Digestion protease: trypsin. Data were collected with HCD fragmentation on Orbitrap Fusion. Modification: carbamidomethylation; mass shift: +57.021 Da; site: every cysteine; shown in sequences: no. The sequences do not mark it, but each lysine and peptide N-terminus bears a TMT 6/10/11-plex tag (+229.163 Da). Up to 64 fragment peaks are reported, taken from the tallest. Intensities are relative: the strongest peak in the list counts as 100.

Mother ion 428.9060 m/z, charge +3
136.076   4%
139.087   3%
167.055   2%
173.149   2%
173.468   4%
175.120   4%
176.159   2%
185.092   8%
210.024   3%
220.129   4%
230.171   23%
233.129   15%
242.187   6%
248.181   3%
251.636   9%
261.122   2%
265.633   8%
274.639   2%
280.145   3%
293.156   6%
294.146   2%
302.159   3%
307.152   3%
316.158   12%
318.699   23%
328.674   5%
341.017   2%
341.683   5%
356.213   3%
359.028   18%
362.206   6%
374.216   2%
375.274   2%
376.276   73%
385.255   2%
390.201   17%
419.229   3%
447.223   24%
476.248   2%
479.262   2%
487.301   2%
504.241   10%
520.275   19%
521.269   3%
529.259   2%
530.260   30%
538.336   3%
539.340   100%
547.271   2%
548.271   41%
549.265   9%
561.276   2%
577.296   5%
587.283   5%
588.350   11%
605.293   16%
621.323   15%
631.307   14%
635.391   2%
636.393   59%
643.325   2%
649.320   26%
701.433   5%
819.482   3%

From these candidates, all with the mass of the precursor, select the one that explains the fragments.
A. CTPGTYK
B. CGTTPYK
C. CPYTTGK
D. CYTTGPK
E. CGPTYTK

Option B, CGTTPYK.

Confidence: almost certain, 99%
Peak assignments: 136.076: immonium Y; 230.171: whole tag; 233.129: int. PY-CO; 261.122: int. PY; 318.699: y3 2+; 362.206: a1; 376.276: y1; 390.201: b1; 419.229: a2; 447.223: b2; 520.275: a3; 530.260: b3-H2O; 539.340: y2; 548.271: b3; 621.323: a4; 631.307: b4-H2O; 636.393: y3; 649.320: b4